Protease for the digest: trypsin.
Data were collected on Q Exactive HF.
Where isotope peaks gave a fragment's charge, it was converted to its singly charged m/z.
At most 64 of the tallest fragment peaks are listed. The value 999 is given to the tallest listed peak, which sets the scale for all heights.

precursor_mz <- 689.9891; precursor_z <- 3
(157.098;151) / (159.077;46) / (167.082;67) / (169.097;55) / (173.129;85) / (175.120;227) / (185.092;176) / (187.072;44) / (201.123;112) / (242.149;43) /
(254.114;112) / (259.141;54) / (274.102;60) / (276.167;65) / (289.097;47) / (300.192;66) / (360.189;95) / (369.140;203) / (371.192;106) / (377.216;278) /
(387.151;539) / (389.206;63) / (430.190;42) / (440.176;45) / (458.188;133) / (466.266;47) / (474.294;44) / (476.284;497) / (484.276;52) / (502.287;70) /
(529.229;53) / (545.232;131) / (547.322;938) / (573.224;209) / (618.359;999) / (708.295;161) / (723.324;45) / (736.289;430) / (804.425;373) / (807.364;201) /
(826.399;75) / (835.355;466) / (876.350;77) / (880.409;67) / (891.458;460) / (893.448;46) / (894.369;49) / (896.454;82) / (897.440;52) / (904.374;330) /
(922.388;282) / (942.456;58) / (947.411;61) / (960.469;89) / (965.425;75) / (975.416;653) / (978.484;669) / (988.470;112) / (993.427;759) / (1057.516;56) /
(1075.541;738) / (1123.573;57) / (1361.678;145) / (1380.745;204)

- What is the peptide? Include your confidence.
  AGC(+57.02)FHYVSAPSSDAAAVTTR (almost certain)

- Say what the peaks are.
  157.098: int. PS-CO; 159.077: int. SA; 167.082: int. PS-H2O; 169.097: int. AP; 173.129: int. VT-CO; 175.120: y(1); 185.092: int. PS; 187.072: int. DA; 201.123: int. VT; 242.149: int. AAV; 259.141: y(2)-NH3; 274.102: int. SDA; 276.167: y(2); 289.097: b(3); 360.189: y(3)-NH3; 377.216: y(3); 387.151: int. PSSD; 458.188: int. PSSDA; 476.284: y(4); 529.229: int. PSSDAA; 545.232: a(5); 547.322: y(5); 573.224: b(5); 618.359: y(6); 708.295: a(6); 736.289: b(6); 804.425: y(8); 807.364: a(7); 835.355: b(7); 891.458: y(9); 904.374: b(8)-H2O; 922.388: b(8); 960.469: y(10)-H2O; 975.416: b(9)-H2O; 978.484: y(10); 993.427: b(9); 1075.541: y(11)

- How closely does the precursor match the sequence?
  Calculated m/z 689.9899 implies an error of -1.2 ppm.

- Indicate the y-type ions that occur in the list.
  y1, y2, y3, y4, y5, y6, y8, y9, y10 and y11.